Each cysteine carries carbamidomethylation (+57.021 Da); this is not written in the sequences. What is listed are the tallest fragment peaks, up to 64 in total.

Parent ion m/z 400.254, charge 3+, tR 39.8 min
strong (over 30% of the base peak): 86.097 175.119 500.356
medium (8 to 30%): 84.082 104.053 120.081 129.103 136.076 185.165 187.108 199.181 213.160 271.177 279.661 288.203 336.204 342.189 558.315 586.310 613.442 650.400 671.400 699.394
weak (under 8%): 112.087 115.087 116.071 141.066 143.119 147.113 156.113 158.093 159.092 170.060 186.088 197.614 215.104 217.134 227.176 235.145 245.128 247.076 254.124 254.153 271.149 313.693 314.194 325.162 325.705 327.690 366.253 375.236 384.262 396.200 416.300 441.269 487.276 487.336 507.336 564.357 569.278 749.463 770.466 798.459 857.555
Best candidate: ANRPFLVLIR (prob. 99%)
Calculated mass: 1197.7346 Da
Bonds covered: 8 of 9
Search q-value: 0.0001
From protein: Antithrombin-III (Serpinc1, P32261)
Residues: 437-446
Protein's organism: Mus musculus
Order not fixed by the main ion series: P4-F5
Annotation: 175.119: y1 +R; 288.203: y2 +I; 500.356: y4 +VL; 613.442: y5 +L; 857.555: y7 +PF; 507.336: y8^2 +R; 564.357: y9^2 +N; 186.088: b2 +AN; 342.189: b3 +R; 586.310: b5 +PF; 699.394: b6 +L; 798.459: b7 +V; 271.177: y2-17; 384.262: y3-17; 325.162: b3-17; 158.093: a2; 314.194: a3; 558.315: a5; 671.400: a6; 770.466: a7; 185.165: int. LV-28; 199.181: int. LI-28; 213.160: int. LV; 217.134: int. PF-28; 227.176: int. LI; 245.128: int. PF; 271.149: int. NR; 86.097: imm L/I; 112.087: imm R-17; 120.081: imm F

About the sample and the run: The specimen is from Mus musculus. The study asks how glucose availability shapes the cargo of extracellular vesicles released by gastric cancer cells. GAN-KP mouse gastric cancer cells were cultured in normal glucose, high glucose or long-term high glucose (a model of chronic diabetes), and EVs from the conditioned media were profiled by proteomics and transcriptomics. Recorded for this sample: strain: GAN-KP gastric cancer cells; material: extracellular vesicles from conditioned medium. Digestion protease: trypsin. Acquisition instrument: Q Exactive.